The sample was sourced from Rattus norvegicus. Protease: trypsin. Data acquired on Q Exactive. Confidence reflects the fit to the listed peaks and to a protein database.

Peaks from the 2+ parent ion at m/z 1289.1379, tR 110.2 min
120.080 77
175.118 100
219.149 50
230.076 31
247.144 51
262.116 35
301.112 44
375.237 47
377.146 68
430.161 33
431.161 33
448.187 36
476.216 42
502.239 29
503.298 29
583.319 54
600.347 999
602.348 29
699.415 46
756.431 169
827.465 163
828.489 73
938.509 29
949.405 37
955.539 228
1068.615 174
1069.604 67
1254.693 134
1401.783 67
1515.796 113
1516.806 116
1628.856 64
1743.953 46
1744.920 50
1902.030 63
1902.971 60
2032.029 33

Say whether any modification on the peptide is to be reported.
No modifications to list.

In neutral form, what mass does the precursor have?
By the relation M = (m/z − 1.00728) × 2, M is 2576.261 Da.

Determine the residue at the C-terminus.
Residue: arginine (R).

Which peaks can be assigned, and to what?
175.118,y1 +R
375.237,y3 +SL
503.298,y5 +GA
600.347,y6 +P
699.415,y7 +V
756.431,y8 +G
827.465,y9 +A
955.539,y10 +Q
1068.615,y11 +I
1254.693,y12 +W
1401.783,y13 +F
1515.796,y14 +N
1743.953,y16 +DI
247.144,b2 +VF
476.216,b4 +ND
949.405,b9
583.319,y6-NH3
938.509,y10-NH3
219.149,a2
230.076,int. ND
301.112,int. NDA
377.146,int. FND
448.187,int. FNDA
120.080,imm(F)
1516.806,y14 iso1

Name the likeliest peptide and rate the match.
VFNDAEGTDINFWIQAGVPGASLR
Probability: 99%

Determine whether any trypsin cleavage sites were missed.
The peptide contains none.

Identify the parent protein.
Carboxypeptidase Q (Cpq, Q6IRK9), residues 400 to 423.

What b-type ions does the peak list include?
b2, b4 and b9.

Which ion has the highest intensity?
The peak at m/z 600.347 is assigned to y6, which represents the last 6 residues (PGASLR), charge 1+.